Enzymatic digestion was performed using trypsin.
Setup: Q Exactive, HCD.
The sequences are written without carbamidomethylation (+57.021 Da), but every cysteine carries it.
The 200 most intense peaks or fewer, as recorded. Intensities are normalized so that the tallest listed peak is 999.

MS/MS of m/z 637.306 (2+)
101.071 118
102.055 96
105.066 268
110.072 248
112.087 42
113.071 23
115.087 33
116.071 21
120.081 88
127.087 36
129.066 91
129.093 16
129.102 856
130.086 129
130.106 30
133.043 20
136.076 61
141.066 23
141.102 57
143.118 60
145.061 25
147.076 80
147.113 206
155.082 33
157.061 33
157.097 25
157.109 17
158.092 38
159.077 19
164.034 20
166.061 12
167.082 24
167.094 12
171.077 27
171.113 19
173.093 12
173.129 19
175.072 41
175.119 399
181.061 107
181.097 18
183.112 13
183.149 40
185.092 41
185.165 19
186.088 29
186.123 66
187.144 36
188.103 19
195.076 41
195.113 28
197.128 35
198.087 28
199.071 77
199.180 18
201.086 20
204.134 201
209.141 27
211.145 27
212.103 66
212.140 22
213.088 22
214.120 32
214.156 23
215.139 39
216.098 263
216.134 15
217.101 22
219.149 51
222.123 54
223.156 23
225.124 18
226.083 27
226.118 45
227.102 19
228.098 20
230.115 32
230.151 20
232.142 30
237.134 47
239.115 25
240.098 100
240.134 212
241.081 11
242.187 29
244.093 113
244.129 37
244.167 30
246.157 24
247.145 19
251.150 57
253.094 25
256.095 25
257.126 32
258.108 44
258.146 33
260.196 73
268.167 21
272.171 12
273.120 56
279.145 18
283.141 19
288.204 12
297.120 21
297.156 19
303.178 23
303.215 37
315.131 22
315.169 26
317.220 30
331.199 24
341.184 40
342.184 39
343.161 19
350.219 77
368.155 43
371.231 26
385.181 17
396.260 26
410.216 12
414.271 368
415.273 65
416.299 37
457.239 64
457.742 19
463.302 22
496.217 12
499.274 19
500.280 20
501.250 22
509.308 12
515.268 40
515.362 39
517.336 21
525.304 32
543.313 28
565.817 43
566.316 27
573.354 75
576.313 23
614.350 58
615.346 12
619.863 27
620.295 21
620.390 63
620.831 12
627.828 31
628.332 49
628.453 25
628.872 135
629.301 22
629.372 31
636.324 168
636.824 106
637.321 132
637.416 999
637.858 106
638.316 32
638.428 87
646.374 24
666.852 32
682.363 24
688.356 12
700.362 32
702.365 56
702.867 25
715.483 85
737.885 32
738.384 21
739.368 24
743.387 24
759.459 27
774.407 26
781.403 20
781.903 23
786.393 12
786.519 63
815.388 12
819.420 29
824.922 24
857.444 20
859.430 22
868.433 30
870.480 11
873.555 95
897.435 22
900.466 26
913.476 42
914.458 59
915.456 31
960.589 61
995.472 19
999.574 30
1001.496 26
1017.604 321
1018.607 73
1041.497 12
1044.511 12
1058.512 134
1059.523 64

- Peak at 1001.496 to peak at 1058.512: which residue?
  Gap of 57.016 observed, consistent with residue mass 57.021 for glycine (G).

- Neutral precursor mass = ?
  (m/z − 1.00728) × 2 = 1272.597 Da.

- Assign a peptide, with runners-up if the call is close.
  SQGSGNEAEPLGK - very strong

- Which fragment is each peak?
  - 101.071: imm(Q)
- 102.055: imm(E)
- 129.102: y1-H2O
- 130.086: y1-NH3
- 130.106: y1-H2O isotope
- 147.113: y1
- 186.123: y2-H2O
- 188.103: a2
- 198.087: b2-H2O
- 199.071: b2-NH3
- 204.134: y2
- 216.098: b2
- 217.101: b2 isotope
- 256.095: b3-NH3
- 268.167: PLG internal
- 273.120: b3
- 297.120: NEA-H2O internal
- 315.131: NEA internal
- 317.220: y3
- 396.260: y4-H2O
- 414.271: y4
- 415.273: y4 isotope
- 501.250: y10(2+)
- 525.304: y5-H2O
- 543.313: y5
- 614.350: y6
- 743.387: y7
- 857.444: y8
- 897.435: y9-NH3
- 914.458: y9
- 915.456: y9 isotope
- 1001.496: y10
- 1058.512: y11
- 1059.523: y11 isotope
Probable co-eluting peptide: EKGSSASLVLKR (2+), giving y1 175.119, b2 258.146, y2 303.215, b3 315.169, y3 416.299, y5 628.453, y6 715.483, y7 786.519, y8 873.555, y9 960.589, y10 1017.604